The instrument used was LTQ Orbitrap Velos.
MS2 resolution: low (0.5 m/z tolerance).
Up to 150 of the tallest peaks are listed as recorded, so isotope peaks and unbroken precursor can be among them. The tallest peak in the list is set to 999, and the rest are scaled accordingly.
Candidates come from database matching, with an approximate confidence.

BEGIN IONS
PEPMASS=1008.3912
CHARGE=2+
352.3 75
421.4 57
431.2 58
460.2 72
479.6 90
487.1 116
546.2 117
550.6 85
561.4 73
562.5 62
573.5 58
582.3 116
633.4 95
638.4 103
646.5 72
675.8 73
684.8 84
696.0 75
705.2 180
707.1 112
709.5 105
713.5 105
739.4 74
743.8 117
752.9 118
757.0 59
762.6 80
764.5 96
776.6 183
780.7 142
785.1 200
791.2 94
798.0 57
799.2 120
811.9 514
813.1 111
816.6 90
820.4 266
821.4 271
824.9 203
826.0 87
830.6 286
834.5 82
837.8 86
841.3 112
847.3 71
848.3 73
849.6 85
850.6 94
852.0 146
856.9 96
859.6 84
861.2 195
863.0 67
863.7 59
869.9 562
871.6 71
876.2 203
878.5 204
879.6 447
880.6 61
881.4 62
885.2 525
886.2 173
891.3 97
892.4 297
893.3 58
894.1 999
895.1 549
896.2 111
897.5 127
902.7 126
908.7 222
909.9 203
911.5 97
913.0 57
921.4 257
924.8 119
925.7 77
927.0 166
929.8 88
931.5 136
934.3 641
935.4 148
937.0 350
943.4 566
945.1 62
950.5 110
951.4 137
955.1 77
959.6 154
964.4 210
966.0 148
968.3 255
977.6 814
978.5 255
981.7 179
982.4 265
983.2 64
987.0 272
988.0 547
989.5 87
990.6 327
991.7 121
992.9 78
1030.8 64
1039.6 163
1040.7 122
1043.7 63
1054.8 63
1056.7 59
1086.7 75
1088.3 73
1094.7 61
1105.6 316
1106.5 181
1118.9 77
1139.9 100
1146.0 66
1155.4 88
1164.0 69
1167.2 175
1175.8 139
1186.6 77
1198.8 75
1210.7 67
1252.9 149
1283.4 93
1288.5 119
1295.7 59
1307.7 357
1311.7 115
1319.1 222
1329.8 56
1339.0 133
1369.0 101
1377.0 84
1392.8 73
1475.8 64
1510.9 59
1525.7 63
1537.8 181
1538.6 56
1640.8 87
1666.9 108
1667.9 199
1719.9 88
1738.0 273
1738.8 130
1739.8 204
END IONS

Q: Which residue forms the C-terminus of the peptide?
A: Leucine or isoleucine, symbol L/I.

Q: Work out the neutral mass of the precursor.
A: The neutral mass is 2014.768 Da, from (m/z − 1.00728) × 2.

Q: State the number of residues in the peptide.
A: It contains 17 residues.

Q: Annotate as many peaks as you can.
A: 894.1 (b16-H3PO4(2+)) | 977.6 (b8) | 879.6 (b8-H3PO4) | 1307.7 (b11) | 1105.6 (b9) | 978.5 (b8+i) | 878.5 (b7) | 1537.8 (b13) | 1106.5 (b9+i) | 1039.6 (y9) | 1040.7 (y9+i) | 1666.9 (b14) | 709.5 (y6) | 911.5 (y8) | 479.6 (y4) | 1719.9 (b15-H2O) | 550.6 (b5-H3PO4) | 352.3 (b3) | 1094.7 (b10-H3PO4) | 880.6 (b8-H3PO4+i) | 421.4 (b4-H3PO4) | 1538.6 (b13+i)

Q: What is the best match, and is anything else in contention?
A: DHVS[Phospho]EDDVQSDTEEAFI
Confidence: 99%
Other candidates: none found

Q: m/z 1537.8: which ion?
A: The peak at m/z 1537.8 is the ion b13, which here means the first 13 residues (DHVSEDDVQSDTE), charge 1+.

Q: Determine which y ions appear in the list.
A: y4, y6, y8 and y9.